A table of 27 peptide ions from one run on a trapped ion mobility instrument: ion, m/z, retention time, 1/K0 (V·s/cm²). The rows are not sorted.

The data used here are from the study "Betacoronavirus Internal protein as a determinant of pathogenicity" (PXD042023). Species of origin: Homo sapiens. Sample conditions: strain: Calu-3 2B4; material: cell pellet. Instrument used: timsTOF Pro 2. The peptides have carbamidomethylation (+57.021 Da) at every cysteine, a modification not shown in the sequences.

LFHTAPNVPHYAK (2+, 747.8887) RT 21.0 min; 1/K0 = 1.056
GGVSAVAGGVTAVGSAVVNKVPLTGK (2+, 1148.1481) RT 42.9 min; 1/K0 = 1.453
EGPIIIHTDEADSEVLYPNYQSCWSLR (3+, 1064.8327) RT 45.7 min; 1/K0 = 1.071
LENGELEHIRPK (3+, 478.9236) RT 18.3 min; 1/K0 = 0.758
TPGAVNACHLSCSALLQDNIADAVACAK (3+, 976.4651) RT 42.1 min; 1/K0 = 1.215
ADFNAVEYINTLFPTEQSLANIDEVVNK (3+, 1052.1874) RT 56.7 min; 1/K0 = 1.080
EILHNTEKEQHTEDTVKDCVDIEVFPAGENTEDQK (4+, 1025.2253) RT 33.7 min; 1/K0 = 1.027
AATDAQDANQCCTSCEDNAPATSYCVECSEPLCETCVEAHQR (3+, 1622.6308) RT 33.7 min; 1/K0 = 1.259
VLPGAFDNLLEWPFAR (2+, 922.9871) RT 55.9 min; 1/K0 = 1.129
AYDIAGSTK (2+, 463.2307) RT 15.3 min; 1/K0 = 0.799
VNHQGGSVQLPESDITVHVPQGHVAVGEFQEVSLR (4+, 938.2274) RT 41.1 min; 1/K0 = 1.083
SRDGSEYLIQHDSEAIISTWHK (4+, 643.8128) RT 37.7 min; 1/K0 = 0.919
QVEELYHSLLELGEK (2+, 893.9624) RT 44.0 min; 1/K0 = 1.161
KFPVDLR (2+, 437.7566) RT 24.8 min; 1/K0 = 0.824
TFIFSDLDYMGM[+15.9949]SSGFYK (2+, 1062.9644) RT 51.1 min; 1/K0 = 1.226
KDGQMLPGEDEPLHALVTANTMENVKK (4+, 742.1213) RT 37.7 min; 1/K0 = 0.994
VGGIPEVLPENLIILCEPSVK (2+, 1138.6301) RT 53.1 min; 1/K0 = 1.279
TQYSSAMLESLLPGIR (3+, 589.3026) RT 49.8 min; 1/K0 = 0.889
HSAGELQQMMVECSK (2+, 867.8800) RT 27.0 min; 1/K0 = 1.068
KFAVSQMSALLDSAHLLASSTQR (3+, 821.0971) RT 46.1 min; 1/K0 = 1.068
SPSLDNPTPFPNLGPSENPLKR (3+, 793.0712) RT 41.2 min; 1/K0 = 0.954
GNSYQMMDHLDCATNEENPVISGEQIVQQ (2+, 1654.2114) RT 43.5 min; 1/K0 = 1.480
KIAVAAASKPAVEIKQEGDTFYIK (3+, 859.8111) RT 32.7 min; 1/K0 = 1.122
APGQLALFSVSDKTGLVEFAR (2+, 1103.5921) RT 47.0 min; 1/K0 = 1.295
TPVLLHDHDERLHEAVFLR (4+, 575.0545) RT 31.4 min; 1/K0 = 0.891
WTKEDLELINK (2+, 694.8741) RT 31.1 min; 1/K0 = 0.991
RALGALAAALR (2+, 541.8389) RT 28.6 min; 1/K0 = 0.877